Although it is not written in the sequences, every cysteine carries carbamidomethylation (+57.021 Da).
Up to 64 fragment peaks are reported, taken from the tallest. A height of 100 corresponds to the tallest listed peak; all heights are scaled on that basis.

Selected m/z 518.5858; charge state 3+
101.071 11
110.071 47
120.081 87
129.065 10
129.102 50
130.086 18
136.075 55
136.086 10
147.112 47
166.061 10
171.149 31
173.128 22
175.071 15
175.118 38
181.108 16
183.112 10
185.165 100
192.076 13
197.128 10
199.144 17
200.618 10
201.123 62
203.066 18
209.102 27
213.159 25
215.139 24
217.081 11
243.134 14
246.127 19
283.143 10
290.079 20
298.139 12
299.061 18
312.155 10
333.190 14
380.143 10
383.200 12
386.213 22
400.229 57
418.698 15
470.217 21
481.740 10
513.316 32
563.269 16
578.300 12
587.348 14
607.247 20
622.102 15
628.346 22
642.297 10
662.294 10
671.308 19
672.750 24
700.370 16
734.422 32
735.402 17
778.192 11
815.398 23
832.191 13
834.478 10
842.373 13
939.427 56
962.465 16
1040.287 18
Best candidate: VLECLPAEGHDWK (prob. 99%)
Mods: only the fixed ones | Molecular formula: C69H104N18O21S | Theoretical neutral mass: 1552.7344 Da | Error: +0.7 ppm | Bonds covered: 6 of 12 | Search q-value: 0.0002 | Observed mass: 1552.736 Da
Peak labels:
110.071 → immonium H
129.102 → y1-H2O
130.086 → y1-NH3
147.112 → y1
185.165 → a2
213.159 → b2
298.139 → int PAE
333.190 → y2
470.217 → y8^2
607.247 → int PAEGHD
642.297 → y5
662.294 → y11-H2O^2
842.373 → y7
939.427 → y8

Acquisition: For digestion, trypsin was used. Fragmented by HCD.